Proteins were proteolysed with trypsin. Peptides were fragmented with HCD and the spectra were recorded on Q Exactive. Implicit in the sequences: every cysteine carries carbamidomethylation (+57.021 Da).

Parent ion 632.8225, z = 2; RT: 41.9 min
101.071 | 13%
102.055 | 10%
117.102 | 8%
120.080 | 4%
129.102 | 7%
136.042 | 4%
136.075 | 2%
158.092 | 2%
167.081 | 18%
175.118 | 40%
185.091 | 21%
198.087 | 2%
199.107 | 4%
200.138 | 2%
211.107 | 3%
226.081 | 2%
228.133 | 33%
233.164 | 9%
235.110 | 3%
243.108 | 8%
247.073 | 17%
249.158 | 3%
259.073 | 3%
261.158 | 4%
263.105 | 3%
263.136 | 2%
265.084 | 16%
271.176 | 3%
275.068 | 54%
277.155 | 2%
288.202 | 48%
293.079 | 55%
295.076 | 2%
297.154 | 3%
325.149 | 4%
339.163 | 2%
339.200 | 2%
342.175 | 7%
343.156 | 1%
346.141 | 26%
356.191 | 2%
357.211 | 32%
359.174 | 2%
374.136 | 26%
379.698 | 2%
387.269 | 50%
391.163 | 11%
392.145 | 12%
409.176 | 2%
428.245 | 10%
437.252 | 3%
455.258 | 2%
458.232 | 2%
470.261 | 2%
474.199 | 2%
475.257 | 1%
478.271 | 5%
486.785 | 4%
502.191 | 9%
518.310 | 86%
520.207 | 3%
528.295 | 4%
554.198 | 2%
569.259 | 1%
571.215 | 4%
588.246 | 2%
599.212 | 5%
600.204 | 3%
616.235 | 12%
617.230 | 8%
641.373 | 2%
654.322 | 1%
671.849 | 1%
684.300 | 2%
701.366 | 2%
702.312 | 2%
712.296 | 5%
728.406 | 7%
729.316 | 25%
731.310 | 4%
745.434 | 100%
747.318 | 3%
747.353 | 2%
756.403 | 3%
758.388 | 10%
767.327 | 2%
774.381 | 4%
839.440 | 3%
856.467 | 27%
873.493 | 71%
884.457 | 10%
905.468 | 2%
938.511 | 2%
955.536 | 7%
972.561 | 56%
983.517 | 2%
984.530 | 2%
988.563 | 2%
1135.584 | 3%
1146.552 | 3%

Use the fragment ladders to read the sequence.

The uncharged mass of the precursor at m/z 632.8225 (2+) is 1263.630 Da.

Take water plus a proton (19.018) as the start and read the y series from the C-terminus:
y1 175.118: +156.100 = R
y2 288.202: +113.084 = L/I
y3 387.269: +99.067 = V
y4 518.310: +131.041 = M
y6 745.434: +227.124 = a gap consistent with A + R, or L/I + N, or Q + V
y7 873.493: +128.059 = Q
y8 972.561: +99.068 = V
y9 1135.584: +163.023 = M(+31.99)
From the last y ion to the intact peptide (MH+): 129.05 = E

From the N-terminus, the b series, with one proton (1.007) as its origin:
b(n) 293.079: +292.072 = an unread stretch
b(n) 392.145: +99.066 = V
b(n) 520.207: +128.062 = Q

Partial sequence: EM[Dioxidation]VQ(227.124 Da)MVLR. Leu and Ile weigh the same, so both are written L.

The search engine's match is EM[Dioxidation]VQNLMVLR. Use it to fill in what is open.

227.124: NL, 227.127 by calculation
Its calculated mass is 1263.632 Da, and the precursor gives 1263.630.

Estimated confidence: strong
Ion assignments:
175.118	y1
288.202	y2
387.269	y3
518.310	y4
745.434	y6
873.493	y7
437.252	y7++
972.561	y8
486.785	y8++
1135.584	y9
293.079	b2
392.145	b3
520.207	b4
158.092	y1-NH3
271.176	y2-NH3
728.406	y6-NH3
856.467	y7-NH3
955.536	y8-NH3
478.271	y8-NH3++
275.068	b2-H2O
374.136	b3-H2O
502.191	b4-H2O
616.235	b5-H2O
729.316	b6-H2O
102.055	a1
265.084	a2
200.138	int. VQ-CO
228.133	int. VQ
235.110	int. M[Dioxidation]V-CO
243.108	int. QN
263.105	int. M[Dioxidation]V
342.175	int. VQN
356.191	int. QNL
359.174	int. NLM
391.163	int. M[Dioxidation]VQ
455.258	int. VQNL
101.071	imm. Q